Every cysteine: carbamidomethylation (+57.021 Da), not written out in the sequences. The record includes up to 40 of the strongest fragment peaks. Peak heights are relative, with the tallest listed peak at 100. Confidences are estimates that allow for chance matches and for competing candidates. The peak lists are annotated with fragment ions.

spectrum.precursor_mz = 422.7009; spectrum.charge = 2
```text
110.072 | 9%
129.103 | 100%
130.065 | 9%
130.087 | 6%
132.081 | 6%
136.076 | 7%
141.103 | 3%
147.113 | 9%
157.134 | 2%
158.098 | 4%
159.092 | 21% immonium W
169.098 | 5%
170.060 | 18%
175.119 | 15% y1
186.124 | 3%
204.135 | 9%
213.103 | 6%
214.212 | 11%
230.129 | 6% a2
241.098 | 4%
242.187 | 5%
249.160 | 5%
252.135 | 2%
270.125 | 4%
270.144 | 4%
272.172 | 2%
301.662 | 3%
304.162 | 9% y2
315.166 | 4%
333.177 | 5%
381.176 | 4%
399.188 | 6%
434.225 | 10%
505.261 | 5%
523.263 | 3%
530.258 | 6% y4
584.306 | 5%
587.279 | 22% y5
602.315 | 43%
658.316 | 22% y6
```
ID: WAGPEER
Confidence: near certain, 99%
Also possible: nothing close
Modified residues: none
Formula: C37H53N11O12
Mass error: -0.3 ppm
Intensity explained: 24%
Backbone bonds with an ion: 5 of 6
Organism: Homo sapiens
Measured neutral mass: 843.387 Da
Order taken from the database: P4-E5

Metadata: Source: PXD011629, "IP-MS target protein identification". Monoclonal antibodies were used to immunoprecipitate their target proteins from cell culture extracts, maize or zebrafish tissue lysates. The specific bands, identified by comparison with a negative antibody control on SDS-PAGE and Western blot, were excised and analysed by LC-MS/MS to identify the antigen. Recorded for this sample: material: SDS-PAGE gel band of immunoprecipitate; treatment: immunoprecipitation with monoclonal antibody; extract: antibody pull-down, in-gel digest. Proteins were subjected to digestion with trypsin. Fragmentation was carried out by HCD.